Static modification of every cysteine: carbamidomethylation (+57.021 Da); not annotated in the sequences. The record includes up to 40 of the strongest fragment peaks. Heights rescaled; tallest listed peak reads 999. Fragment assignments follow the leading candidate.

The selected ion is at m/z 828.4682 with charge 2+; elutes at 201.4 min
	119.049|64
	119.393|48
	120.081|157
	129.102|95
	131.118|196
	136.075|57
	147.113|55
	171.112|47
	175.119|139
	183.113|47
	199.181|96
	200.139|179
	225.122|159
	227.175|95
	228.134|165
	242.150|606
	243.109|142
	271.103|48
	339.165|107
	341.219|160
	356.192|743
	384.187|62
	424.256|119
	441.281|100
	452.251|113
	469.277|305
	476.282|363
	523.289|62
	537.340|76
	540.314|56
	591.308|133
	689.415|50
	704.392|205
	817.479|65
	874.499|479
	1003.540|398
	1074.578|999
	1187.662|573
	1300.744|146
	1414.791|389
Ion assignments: 175.119 -> y1; 476.282 -> y4; 591.308 -> y5; 704.392 -> y6; 817.479 -> y7; 874.499 -> y8; 1003.540 -> y9; 1074.578 -> y10; 1187.662 -> y11; 1300.744 -> y12; 1414.791 -> y13; 242.150 -> b2; 356.192 -> b3; 469.277 -> b4; 225.122 -> b2-NH3; 339.165 -> b3-NH3; 452.251 -> b4-NH3; 441.281 -> a4; 171.112 -> internal-GI; 199.181 -> internal-LL-CO; 200.139 -> internal-NL-CO; 227.175 -> internal-LL; 228.134 -> internal-NL; 243.109 -> internal-QN; 341.219 -> internal-NLL
Peptide: IQNLLAEGILDSLTR 0.99
Mods: none; Intensity explained: 85%; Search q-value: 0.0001; Source protein: Leukocyte elastase inhibitor (LOC100228737, H0YV43); Position in protein: 143-157; Order taken from the database: I1-Q2, S12-T14

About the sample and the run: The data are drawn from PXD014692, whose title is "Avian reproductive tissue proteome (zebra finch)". The sample material stems from Taeniopygia guttata. Experimental condition: run type: fraction series; extract: RIPA buffer protein extract, SDS-PAGE in-gel tryptic digest. The peptides result from digestion with trypsin. Fragment spectra were generated by HCD and measured on Q Exactive.